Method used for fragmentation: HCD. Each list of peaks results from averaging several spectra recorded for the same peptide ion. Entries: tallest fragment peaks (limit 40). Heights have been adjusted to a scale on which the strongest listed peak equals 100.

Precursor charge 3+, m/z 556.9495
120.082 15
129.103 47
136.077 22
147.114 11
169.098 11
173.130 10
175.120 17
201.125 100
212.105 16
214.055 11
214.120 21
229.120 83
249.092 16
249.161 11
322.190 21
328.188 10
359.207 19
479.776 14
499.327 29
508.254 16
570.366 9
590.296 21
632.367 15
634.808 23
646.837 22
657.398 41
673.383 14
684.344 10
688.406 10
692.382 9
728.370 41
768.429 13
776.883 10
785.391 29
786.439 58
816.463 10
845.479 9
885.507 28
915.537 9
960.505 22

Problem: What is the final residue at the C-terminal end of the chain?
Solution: R = arginine.

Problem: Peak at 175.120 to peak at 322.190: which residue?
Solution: It works out to 147.070, which fits phenylalanine (F) (residue mass 147.068).

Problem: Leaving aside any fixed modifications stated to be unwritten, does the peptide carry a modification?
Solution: No modifications to list.

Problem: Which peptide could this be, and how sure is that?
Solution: VNYLSREDALGEFR
Certainty: near certain
Not ruled out: none

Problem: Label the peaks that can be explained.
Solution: y_12^2 (728.370), y_13^2 (785.391), immonium Y (136.077), y_11^2 (646.837), y_10^2 (590.296), y_2 (322.190), b_2 (214.120), y_1 (175.120), y_4 (508.254), immonium F (120.082), y_13-NH3^2 (776.883), y_6 (692.382)

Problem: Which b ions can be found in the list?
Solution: b2.

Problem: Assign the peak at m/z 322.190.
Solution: Peak m/z 322.190 -> y_2: the last 2 residues (FR), charge 1+.

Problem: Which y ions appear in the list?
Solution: y1, y2, y4, y6, y10, y11, y12 and y13.

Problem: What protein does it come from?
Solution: Cell division protein FtsX (ftsX, P0AC30), residues 140 to 153.